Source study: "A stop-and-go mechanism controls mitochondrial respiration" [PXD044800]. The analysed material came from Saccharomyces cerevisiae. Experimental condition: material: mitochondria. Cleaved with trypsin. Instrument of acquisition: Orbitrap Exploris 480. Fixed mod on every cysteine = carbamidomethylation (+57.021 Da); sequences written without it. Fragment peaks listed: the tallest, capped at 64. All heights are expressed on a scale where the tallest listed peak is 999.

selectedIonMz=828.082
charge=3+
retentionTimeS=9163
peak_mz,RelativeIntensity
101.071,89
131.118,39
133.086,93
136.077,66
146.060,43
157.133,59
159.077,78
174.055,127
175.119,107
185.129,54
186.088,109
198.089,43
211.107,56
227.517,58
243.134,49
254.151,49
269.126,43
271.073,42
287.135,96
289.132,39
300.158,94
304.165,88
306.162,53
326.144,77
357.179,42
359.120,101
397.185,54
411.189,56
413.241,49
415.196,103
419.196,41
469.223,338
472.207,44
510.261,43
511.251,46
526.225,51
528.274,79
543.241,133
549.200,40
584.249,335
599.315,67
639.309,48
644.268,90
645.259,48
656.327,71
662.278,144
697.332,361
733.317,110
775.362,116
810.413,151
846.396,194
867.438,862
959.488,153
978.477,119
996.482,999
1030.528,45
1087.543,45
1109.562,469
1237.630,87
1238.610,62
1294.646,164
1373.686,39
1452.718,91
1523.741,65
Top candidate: LW(+3.99)DQDIAIAGTGQIEGLLDYMR
Certainty: 85%
Competing matches: something else (15%)
Mods: oxidation to kynurenine on W2 | Formula: C109H172N28O36S | Calculated mass: 2481.2210 Da | Share of listed intensity explained: 80% | Protein: Cytochrome b-c1 complex subunit 1, mitochondrial (COR1, P07256) | Location: 426-447 | Taxon: Saccharomyces cerevisiae
Annotated peaks:
* 175.119 = y1
* 306.162 = y2
* 469.223 = y3
* 584.249 = y4
* 697.332 = y5
* 810.413 = y6
* 867.438 = y7
* 996.482 = y8
* 1109.562 = y9
* 1237.630 = y10
* 1294.646 = y11
* 1452.718 = y13
* 1523.741 = y14
* 304.165 = b2
* 419.196 = b3
* 662.278 = b5
* 775.362 = b6
* 846.396 = b7
* 959.488 = b8
* 1030.528 = b9
* 1087.543 = b10
* 1373.686 = b13
* 289.132 = y2-NH3
* 978.477 = y8-H2O
* 639.309 = y11-NH3++
* 644.268 = b5-H2O
* 645.259 = b5-NH3
* 157.133 = internal IA-CO
* 159.077 = internal GT
* 185.129 = internal IA
* 186.088 = internal GQ
* 243.134 = internal IE
* 269.126 = internal TGQ-H2O
* 287.135 = internal TGQ
* 300.158 = internal DIA
* 357.179 = internal QDI
* 359.120 = internal DQD
* 413.241 = internal DIAI
* 472.207 = internal DQDI
* 101.071 = immonium Q
* 136.077 = immonium Y